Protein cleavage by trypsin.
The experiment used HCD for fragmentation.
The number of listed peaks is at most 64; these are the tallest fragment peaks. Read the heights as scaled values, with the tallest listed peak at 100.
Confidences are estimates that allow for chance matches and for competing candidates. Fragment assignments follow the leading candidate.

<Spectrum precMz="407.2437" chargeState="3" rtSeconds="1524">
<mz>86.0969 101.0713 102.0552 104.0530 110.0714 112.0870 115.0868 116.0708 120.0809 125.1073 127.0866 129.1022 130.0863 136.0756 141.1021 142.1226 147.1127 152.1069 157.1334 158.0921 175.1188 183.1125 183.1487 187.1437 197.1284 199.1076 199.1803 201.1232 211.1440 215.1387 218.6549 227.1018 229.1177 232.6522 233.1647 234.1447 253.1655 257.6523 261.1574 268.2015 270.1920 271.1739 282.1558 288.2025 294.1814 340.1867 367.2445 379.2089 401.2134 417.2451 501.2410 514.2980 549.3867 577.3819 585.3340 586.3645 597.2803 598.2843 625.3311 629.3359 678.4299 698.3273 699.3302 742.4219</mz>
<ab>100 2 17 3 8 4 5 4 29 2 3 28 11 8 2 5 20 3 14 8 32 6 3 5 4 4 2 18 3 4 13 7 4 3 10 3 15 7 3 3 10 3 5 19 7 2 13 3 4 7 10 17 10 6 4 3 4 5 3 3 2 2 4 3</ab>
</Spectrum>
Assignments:
L/I immonium	86.10
y1	175.12
y2	288.20
E immonium	102.06
y4	514.30
b2-NH3	253.17
b3	367.24
b2	270.19
a5	549.39
y1-NH3	158.09
EP internal	227.10
y4++	257.65
y3	417.25
b5	577.38
EP-CO internal	199.11
R-NH3 immonium	112.09
y2-NH3	271.17
PL-CO internal	183.15
PL internal	211.14
y5-H2O	625.33
b2-NH3++	127.09
b4++	232.65
PLE internal	340.19
Interpretation: IRPPLEPEIR [confident]
Modified residues: none | Chemical formula: C55H94N16O15 | Error: +0.7 ppm | Explained intensity: 52% | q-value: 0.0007 | Peptide ends: one end was not made by the enzyme | Order taken from the database: I1-R2